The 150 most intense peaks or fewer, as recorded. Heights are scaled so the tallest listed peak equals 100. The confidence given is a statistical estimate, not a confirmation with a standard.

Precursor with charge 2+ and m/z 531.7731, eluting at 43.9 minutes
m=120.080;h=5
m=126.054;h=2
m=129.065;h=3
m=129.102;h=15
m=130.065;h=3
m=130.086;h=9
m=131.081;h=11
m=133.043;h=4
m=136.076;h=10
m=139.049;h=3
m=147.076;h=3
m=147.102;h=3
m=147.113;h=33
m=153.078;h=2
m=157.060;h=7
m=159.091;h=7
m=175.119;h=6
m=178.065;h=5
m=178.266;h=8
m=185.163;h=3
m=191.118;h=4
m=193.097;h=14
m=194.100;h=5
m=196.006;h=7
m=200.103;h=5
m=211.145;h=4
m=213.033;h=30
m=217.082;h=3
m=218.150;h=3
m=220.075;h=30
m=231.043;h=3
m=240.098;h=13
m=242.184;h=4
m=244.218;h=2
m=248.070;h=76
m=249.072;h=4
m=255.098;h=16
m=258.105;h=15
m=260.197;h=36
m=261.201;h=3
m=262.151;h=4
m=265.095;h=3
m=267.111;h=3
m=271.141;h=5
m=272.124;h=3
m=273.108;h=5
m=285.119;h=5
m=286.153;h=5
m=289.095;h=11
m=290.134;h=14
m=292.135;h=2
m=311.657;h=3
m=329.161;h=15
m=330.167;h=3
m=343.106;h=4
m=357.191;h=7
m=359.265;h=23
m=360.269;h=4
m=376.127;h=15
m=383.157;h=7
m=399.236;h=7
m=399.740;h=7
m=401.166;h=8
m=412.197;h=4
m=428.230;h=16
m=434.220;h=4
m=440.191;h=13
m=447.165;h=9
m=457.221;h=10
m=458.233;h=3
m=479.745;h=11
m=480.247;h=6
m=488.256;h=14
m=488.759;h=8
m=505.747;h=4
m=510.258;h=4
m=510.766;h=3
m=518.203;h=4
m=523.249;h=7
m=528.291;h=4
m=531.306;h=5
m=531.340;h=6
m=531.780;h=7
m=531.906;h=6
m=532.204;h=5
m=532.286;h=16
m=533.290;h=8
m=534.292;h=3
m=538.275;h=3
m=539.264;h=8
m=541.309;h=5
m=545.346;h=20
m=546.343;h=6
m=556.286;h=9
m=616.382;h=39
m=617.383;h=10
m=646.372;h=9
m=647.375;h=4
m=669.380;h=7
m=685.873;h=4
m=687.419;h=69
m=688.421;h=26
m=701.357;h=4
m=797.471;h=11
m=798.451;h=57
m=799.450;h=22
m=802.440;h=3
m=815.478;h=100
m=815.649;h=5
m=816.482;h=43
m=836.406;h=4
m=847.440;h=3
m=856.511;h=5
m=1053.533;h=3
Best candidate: SC[Carbamidomethyl]QAAWVLK 0.99
Modified residues: carbamidomethylation on C2
Formula: C47H75N13O13S
Calculated mass: 1061.5328 Da
Backbone bonds with an ion: 8 of 8
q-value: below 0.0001
Protein: Long-chain fatty acid transport protein 5 (Slc27a5, Q4LDG0)
Location: 151-159
Order taken from the database: none
Fragment annotation: [(129.102, "y1-18"), (130.086, "y1-17"), (133.043, "C(cam) immonium"), (147.113, "y1"), (159.091, "W immonium"), (200.103, "internal QA"), (220.075, "a2"), (242.184, "y2-18"), (248.070, "b2"), (249.072, "b2 iso1"), (260.197, "y2"), (261.201, "y2 iso1"), (271.141, "internal QAA"), (286.153, "internal WV"), (289.095, "internal C[Carbamidomethyl]Q"), (329.161, "internal AAW"), (330.167, "internal AAW iso1"), (357.191, "internal AWV"), (359.265, "y3"), (360.269, "y3 iso1"), (376.127, "b3"), (399.236, "internal WVL"), (428.230, "internal AAWV"), (447.165, "b4"), (457.221, "internal QAAW"), (479.745, "y8-17^2"), (480.247, "y8-17^2 iso1"), (488.256, "y8^2"), (488.759, "y8^2 iso1"), (518.203, "b5"), (545.346, "y4"), (616.382, "y5"), (617.383, "y5 iso1"), (687.419, "y6"), (688.421, "y6 iso1"), (798.451, "y7-17"), (799.450, "y7-17 iso1"), (815.478, "y7"), (816.482, "y7 iso1")]

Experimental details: Organism(s): Mus musculus. Sample details: material: liver; time: adult; extract: 80S ribosome (monosome) proteins. Enzyme: trypsin. The mass spectrometer used was Orbitrap Fusion Lumos, with HCD as the fragmentation method.